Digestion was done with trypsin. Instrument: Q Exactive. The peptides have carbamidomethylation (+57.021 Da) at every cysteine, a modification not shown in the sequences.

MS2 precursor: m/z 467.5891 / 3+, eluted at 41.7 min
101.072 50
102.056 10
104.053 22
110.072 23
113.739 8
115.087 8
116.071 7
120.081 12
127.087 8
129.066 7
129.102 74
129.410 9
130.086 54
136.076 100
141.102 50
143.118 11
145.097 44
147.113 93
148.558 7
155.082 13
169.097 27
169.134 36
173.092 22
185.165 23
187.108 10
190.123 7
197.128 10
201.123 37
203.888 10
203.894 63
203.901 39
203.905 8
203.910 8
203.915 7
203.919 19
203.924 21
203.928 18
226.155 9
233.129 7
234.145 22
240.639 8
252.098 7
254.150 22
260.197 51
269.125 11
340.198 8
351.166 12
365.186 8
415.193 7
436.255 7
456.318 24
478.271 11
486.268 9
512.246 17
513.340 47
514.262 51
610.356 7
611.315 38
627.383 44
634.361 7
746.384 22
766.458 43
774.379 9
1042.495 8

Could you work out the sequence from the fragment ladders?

At charge 3+, a precursor m/z of 467.5891 gives a neutral mass of 1399.745 Da.

Stepping through the y ions from the C-terminus, beginning from water plus a proton (19.018):
y1 147.113: +128.095 = K
y2 260.197: +113.084 = L/I
y4 456.318: +196.121 = a mass that would fit P + V
y5 513.340: +57.022 = G
y6 627.383: +114.043 = N
Step from the final y ion to the whole peptide (MH+): 773.37 = a gap (residues unknown)

b ladder, starting at 1.007 for a proton, read from the N-terminus:
b? 514.262: +513.255 = a gap (residues unknown)
b? 611.315: +97.053 = P
b? 774.379: +163.064 = Y
b? 1042.495: +268.116 = a mass that would fit H + M
From: last b ion; to: whole peptide (MH+ - H2O); difference: 340.25 = a gap (residues unknown)

From b 1042.495, y 456.318 and the neutral mass: 97.05 = P
From b 1042.495, y 260.197 and the neutral mass: 99.07 = V

Result: {513.255}PYNGPVLK, incomplete where a mass is shown. L is written for L/I.

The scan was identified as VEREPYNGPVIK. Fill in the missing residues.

513.255: VERE, 513.255 by calculation
The peptide's calculated mass is 1399.746 Da.

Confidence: firm, 99%
Peak identities: immonium E at 102.056, y1-H2O+ at 129.102, y1-NH3+ at 130.086, immonium Y at 136.076, y1+ at 147.113, a2+ at 201.123, int(GPV) at 254.150, y2+ at 260.197, int(NGP) at 269.125, int(ERE) at 415.193, y4+ at 456.318, a4+ at 486.268, int(EREP) at 512.246, y5+ at 513.340, b4+ at 514.262, y6-NH3+ at 610.356, b5+ at 611.315, y6+ at 627.383, a6+ at 746.384, b6+ at 774.379, b9+ at 1042.495